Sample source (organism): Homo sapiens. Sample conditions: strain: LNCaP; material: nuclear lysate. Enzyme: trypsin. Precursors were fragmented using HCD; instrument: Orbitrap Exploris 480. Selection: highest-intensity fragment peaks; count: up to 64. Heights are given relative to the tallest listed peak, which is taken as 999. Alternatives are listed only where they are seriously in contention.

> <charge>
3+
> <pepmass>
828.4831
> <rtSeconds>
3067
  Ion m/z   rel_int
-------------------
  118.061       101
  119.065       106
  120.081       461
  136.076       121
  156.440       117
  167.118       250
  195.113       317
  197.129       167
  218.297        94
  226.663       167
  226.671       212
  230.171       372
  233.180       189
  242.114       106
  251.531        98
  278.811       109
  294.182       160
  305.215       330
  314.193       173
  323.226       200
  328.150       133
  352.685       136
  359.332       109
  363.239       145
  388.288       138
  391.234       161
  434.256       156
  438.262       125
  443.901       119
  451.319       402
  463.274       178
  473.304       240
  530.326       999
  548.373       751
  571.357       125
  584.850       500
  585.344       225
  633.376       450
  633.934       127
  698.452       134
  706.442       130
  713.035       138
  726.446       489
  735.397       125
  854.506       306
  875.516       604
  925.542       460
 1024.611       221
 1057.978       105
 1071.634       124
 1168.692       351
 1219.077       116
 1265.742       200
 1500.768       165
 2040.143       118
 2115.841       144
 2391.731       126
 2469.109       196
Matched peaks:
* 167.118 = internal PP-CO
* 195.113 = internal PP
* 197.129 = internal PV
* 294.182 = internal VPP
* 305.215 = intact tag
* 328.150 = internal PTE
* 391.234 = internal VPPP
* 438.262 = y5²⁺
* 451.319 = y1
* 473.304 = b2
* 530.326 = b3
* 548.373 = y2
* 584.850 = y8²⁺
* 585.344 = internal PPPPPV
* 633.376 = y9²⁺
* 698.452 = a5
* 726.446 = b5
* 854.506 = b6
* 875.516 = y5
* 925.542 = b7
* 1024.611 = b8
* 1071.634 = y7
* 1168.692 = y8
* 1265.742 = y9
Candidate: [TMTpro]-PAGPVQAVPPPPPVPTEPK[TMTpro]
P(correct): 99%
Other contenders: none found
Molecular formula: C104[13C]14H189N23[15N]4O30 | Precursor error: -6.8 ppm | Cleavages seen: 12 of 18 | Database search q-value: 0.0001 | Neutral mass: 2482.427 Da